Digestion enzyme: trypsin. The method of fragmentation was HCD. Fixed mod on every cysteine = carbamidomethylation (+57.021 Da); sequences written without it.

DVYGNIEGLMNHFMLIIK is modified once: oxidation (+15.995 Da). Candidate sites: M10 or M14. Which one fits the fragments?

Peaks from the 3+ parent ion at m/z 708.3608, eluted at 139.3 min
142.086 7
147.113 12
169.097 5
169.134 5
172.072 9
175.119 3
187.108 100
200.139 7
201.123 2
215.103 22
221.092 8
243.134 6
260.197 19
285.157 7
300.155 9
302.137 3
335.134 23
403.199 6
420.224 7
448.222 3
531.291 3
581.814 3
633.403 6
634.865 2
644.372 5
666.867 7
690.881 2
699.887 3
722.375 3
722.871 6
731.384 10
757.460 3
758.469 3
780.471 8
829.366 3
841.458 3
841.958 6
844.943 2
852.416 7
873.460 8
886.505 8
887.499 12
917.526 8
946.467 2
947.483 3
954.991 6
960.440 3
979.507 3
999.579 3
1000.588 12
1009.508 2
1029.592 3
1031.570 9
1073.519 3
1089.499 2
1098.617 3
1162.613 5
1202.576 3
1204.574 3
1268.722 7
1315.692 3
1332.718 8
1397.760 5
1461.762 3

The site of modification is M14; the peptide is DVYGNIEGLMNHFM(+15.99)LIIK. M14 fits y6 at 780.471, y7 at 917.526 and y8 at 1031.570; the alternative, M10, fails to.

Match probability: 0.99
Assigned peaks: 147.11 (y1), 260.20 (y2), 633.40 (y5), 780.47 (y6), 917.53 (y7), 1031.57 (y8), 1162.61 (y9), 581.81 (y9^2), 1332.72 (y11), 666.87 (y11^2), 1461.76 (y12), 731.38 (y12^2), 844.94 (y14^2), 873.46 (y15^2), 954.99 (y16^2), 215.10 (b2), 1098.62 (y9-CH4SO), 1268.72 (y11-CH4SO), 1315.69 (y11-NH3), 634.87 (y11-CH4SO^2), 1397.76 (y12-CH4SO), 722.38 (y12-H2O^2), 722.87 (y12-NH3^2), 841.46 (y15-CH4SO^2), 187.11 (a2), 172.07 (internal GN), 221.09 (internal YG), 243.13 (internal IE), 285.16 (internal GNI), 300.16 (internal IEG), 335.13 (internal YGN), 448.22 (internal YGNI)
Probable co-eluting peptide: VDSLLEILLNER (2+, m/z 707.40): 175.12 (y1), 302.14 (b3), 531.29 (y4), 644.37 (y5), 757.46 (y6), 886.51 (y7), 999.58 (y8)